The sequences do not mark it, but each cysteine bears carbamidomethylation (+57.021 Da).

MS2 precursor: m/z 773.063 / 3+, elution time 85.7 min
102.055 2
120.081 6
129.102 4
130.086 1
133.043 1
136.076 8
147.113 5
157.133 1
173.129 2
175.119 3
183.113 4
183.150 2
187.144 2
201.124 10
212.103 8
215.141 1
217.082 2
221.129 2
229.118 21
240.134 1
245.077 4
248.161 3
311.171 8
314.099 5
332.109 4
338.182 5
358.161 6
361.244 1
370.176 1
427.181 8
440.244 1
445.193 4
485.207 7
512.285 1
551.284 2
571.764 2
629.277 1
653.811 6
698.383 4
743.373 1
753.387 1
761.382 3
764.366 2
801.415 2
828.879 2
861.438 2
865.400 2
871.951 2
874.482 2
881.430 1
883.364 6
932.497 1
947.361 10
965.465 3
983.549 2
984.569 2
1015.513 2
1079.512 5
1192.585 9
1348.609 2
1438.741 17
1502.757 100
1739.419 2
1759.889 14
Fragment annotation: 1502.757 y_13 | 229.118 b_2 | 1438.741 b_14-H2O | 1759.889 y_16 | 201.124 a_2 | 1192.585 y_10 | 311.171 int. VPN | 427.181 b_4-H2O | 212.103 int. PN | 136.076 Imm-Y | 358.161 b_3 | 314.099 int. DES-H2O | 1079.512 y_9 | 147.113 y_1 | 245.077 int. DE | 129.102 y_1-H2O | 332.109 int. DES | 698.383 y_6 | 445.193 b_4 | 248.161 y_2 | 801.415 y_14++ | 871.951 y_16-NH3++ | 102.055 Imm-E | 861.438 y_7 | 187.144 int. LT-CO | 217.082 int. ES | 932.497 y_8 | 215.141 int. LT | 361.244 y_3 | 130.086 y_1-NH3 | 743.373 y_13-NH3++
Leading candidate: IDESIGTVPNVLM(+15.99)AYAHELTK (0.99)
Modifications: oxidation on M13; Elemental formula: C102H165N25O34S; Theoretical neutral mass: 2316.1671 Da; Bond coverage: 14 of 20; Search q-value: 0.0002; Order not shown by the fragments: I1-D2, G6-T7, P9-V11, A16-E18

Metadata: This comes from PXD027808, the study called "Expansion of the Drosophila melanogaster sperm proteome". Sample origin: Drosophila melanogaster. The sample: strain: w1118; material: sperm from seminal vesicles; time: 7 days old; medium: cornmeal medium. The protease here was trypsin. Data were collected on Q Exactive.